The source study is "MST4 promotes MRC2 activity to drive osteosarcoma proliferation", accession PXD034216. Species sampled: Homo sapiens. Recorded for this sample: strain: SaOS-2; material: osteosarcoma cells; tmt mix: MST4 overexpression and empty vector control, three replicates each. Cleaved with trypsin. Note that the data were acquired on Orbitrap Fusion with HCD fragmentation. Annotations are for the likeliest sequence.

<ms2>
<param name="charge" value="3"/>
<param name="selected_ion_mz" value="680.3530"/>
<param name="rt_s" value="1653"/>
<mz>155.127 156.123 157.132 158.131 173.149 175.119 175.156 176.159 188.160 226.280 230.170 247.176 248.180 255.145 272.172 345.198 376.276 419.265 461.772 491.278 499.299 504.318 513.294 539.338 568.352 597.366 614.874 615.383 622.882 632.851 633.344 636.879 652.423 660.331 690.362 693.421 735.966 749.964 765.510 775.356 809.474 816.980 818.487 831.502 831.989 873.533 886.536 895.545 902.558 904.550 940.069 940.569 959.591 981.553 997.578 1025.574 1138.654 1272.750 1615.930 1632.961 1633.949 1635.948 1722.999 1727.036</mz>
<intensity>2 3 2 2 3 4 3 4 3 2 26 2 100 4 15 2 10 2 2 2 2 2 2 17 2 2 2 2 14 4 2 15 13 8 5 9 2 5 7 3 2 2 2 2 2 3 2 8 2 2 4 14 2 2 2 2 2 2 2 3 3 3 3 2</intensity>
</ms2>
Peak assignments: y1 175.12, cleaved tag 230.17, y2-17 255.15, y2 272.17, b1 345.20, b4^2+ 461.77, b7^2+ 632.85, y6 660.33, b8^2+ 690.36, y7 775.36
Hits:
1. [TMT6plex]-DK[TMT6plex]YGINDN[Deamidated]GTTEPR (confidence 0.80)